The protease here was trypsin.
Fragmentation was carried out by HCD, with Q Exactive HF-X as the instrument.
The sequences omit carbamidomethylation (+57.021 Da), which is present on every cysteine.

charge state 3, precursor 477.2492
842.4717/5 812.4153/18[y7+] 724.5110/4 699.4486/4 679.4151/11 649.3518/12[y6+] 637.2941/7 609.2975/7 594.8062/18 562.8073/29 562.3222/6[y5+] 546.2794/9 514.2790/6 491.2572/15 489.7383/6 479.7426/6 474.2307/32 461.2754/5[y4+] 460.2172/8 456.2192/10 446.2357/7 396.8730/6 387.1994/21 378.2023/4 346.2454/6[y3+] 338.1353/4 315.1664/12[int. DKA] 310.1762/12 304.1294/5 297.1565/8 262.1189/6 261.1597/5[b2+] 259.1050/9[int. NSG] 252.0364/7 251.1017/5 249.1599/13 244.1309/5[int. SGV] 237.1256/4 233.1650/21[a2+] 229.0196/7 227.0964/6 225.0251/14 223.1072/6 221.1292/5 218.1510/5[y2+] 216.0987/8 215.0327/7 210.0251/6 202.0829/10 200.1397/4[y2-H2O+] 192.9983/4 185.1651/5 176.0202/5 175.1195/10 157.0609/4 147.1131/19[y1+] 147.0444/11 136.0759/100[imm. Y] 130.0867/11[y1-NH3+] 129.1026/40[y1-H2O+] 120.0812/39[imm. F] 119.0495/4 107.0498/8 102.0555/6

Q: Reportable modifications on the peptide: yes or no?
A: None.

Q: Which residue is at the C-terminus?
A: Lysine, i.e. K.

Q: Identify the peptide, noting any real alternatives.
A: LFNSGVYSTDKAK
Chance of being right: 0.99

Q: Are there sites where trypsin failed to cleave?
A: After K11; 1 in total.